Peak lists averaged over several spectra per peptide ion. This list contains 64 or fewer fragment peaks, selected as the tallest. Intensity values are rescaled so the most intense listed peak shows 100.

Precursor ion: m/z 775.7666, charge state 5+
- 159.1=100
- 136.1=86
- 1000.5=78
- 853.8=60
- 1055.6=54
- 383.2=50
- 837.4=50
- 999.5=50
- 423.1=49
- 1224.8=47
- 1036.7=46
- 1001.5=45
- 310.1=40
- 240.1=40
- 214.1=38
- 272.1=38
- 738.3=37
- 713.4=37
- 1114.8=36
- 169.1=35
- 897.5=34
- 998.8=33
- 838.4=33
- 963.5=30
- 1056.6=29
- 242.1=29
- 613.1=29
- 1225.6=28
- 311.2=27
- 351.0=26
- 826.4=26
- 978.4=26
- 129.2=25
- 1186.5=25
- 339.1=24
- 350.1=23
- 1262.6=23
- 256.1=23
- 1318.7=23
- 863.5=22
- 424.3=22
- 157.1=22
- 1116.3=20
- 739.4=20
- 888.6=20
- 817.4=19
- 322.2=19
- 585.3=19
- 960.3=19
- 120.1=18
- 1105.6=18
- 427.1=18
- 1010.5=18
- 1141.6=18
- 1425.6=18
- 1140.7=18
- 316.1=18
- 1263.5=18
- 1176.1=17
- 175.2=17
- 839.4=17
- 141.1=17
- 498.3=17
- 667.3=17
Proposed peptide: DHGIPFAVYWIQPAAVLAAEYHYFHSYDDDHAR (0.99)
Modified residues: none; Elemental formula: C182H244N46O50
Fragment annotation: [(175.2, "y(1)"), (383.2, "y(3)"), (498.3, "y(4)"), (613.1, "y(5)"), (978.4, "y(8)"), (1262.6, "y(10)"), (1425.6, "y(11)"), (713.4, "y(11)++"), (863.5, "y(13)++"), (963.5, "y(15)++"), (998.8, "y(16)++"), (1055.6, "y(17)++"), (1140.7, "y(19)++"), (1176.1, "y(20)++"), (1224.8, "y(21)++"), (897.5, "y(23)+++"), (310.1, "b(3)"), (423.1, "b(4)"), (667.3, "b(6)"), (738.3, "b(7)"), (837.4, "b(8)"), (1000.5, "b(9)"), (1186.5, "b(10)"), (157.1, "y(1)-H2O"), (960.3, "y(8)-H2O"), (120.1, "immonium F"), (136.1, "immonium Y"), (159.1, "immonium W"), (739.4, "b(7) isotope"), (838.4, "b(8) isotope"), (1001.5, "b(9) isotope"), (1263.5, "y(10) isotope")]

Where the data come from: organism=Zea mays. Peptide fragmentation: HCD. Fragments were measured at unit resolution, so match them within 0.5 m/z.